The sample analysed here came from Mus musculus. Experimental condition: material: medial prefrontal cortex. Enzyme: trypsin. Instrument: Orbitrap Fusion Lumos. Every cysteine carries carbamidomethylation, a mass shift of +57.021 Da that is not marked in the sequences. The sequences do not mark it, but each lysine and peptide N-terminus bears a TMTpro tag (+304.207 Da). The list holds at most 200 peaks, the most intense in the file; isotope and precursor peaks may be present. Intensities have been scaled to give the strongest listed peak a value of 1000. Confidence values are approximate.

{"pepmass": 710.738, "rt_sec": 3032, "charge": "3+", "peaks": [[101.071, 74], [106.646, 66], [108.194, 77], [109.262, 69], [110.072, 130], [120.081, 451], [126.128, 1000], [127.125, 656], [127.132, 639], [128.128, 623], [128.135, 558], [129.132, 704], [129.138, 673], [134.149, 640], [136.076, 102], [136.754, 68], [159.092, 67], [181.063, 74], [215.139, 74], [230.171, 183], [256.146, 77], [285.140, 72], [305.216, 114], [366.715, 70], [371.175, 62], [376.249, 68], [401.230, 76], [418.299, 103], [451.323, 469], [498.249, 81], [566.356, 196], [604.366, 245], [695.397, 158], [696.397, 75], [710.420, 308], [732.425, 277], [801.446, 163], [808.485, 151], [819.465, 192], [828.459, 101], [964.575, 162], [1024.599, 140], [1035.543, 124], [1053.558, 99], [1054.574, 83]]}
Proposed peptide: LADQSFSIGVLEDK 0.99
Mods: only the fixed ones
Explained intensity: 81%
Bonds covered: 10 of 13
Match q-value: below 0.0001
From protein: Extracellular matrix organizing protein FRAS1 (Fras1, Q80T14)
Location: 2186-2199
Species: Mus musculus
Precursor neutral mass: 2129.192 Da
Residues whose order the peaks leave open: A2-D3, F6-S7, G9-V10
Marked peaks:
y1: 451.323
y2: 566.356
y3: 695.397
y4: 808.485
y6: 964.575
b1: 418.299
b3: 604.366
b4: 732.425
b5: 819.465
b7: 1053.558
b5-H2O: 801.446
b7-H2O: 1035.543
immonium Q: 101.071
immonium F: 120.081
intact tag: 305.216
reporter: 126.128
reporter: 127.125
reporter: 127.132
reporter: 128.128
reporter: 128.135
reporter: 129.132
reporter: 129.138
reporter: 134.149
y3+i: 696.397